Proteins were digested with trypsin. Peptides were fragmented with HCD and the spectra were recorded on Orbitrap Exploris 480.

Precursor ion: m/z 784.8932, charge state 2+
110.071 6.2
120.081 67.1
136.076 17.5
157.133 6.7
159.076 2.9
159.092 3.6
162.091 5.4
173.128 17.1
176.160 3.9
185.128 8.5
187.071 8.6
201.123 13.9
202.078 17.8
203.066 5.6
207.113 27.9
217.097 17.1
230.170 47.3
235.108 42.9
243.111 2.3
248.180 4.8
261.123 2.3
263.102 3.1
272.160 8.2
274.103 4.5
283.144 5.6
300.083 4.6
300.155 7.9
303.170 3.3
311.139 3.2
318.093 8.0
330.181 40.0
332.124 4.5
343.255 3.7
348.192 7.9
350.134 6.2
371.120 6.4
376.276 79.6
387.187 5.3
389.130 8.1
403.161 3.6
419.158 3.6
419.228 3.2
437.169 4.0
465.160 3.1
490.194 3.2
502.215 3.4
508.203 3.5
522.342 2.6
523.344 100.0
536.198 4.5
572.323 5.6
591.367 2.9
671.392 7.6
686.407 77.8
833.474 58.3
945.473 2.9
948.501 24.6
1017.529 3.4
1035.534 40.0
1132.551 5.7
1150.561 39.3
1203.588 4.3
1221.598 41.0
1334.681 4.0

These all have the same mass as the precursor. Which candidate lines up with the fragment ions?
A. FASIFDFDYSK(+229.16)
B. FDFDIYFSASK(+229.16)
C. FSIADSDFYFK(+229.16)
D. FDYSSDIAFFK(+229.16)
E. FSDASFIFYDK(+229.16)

Answer C: FSIADSDFYFK(+229.16). The b and y ions that match come to 3 for A, 2 for B, 12 for C, 4 for D and 5 for E.

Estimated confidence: 99%
Fragment ions: {"y1+": 376.28, "y2+": 523.34, "y3+": 686.41, "y4+": 833.47, "y5+": 948.50, "y6+": 1035.53, "y7+": 1150.56, "y8+": 1221.60, "y9+": 1334.68, "b2+": 235.11, "b3+": 348.19, "b4+": 419.23, "y6-H2O+": 1017.53, "y7-H2O+": 1132.55, "y8-H2O+": 1203.59, "b2-H2O+": 217.10, "b3-H2O+": 330.18, "a2+": 207.11, "internal IA-CO": 157.13, "internal AD-CO": 159.08, "internal SI-CO": 173.13, "internal IA": 185.13, "internal AD": 187.07, "internal SI": 201.12, "internal DS": 203.07, "internal DF": 263.10, "internal SIA": 272.16, "internal ADS": 274.10, "internal FY-CO": 283.14, "internal DSD-H2O": 300.08, "internal IAD": 300.16, "internal FY": 311.14, "internal DSD": 318.09, "internal SDF-H2O": 332.12, "internal SDF": 350.13, "internal SIAD": 387.19, "internal ADSD": 389.13, "internal DSDF": 465.16, "Imm-F": 120.08, "Imm-Y": 136.08, "whole tag": 230.17}